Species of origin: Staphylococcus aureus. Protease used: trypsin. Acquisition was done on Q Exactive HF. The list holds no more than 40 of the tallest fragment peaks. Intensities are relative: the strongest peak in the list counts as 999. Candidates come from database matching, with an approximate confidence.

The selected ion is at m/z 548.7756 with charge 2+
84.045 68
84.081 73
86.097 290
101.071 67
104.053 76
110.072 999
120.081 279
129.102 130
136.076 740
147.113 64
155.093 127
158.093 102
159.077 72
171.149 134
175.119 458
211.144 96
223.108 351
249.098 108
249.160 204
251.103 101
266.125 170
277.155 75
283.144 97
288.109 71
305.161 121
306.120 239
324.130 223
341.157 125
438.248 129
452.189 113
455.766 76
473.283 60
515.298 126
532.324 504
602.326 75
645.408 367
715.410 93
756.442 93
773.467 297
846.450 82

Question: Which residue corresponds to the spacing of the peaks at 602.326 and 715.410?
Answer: Peak-to-peak difference 113.084; matches leucine or isoleucine (L/I), residue mass 113.084.

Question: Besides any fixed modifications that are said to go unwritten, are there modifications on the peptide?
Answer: The answer is no.

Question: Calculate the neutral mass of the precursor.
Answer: 1095.537 Da; that is (m/z − 1.00728) times 2.

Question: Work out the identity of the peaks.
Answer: 175.119 [y1]; 473.283 [y4]; 602.326 [y5]; 715.410 [y6]; 846.450 [y7]; 251.103 [b2]; 158.093 [y1-NH3]; 223.108 [a2]; 84.045 [Imm-E-H2O]; 86.097 [Imm-L/I]; 101.071 [Imm-Q]; 104.053 [Imm-M]; 136.076 [Imm-Y]

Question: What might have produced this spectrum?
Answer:
1) SYMLEQGIR: 0.99
Apparently also in the isolation window: GEHQLPLFR (2+, m/z 548.80): 324.130 [b3]; 452.189 [b4]; 532.324 [y4]; 645.408 [y5]; 773.467 [y6]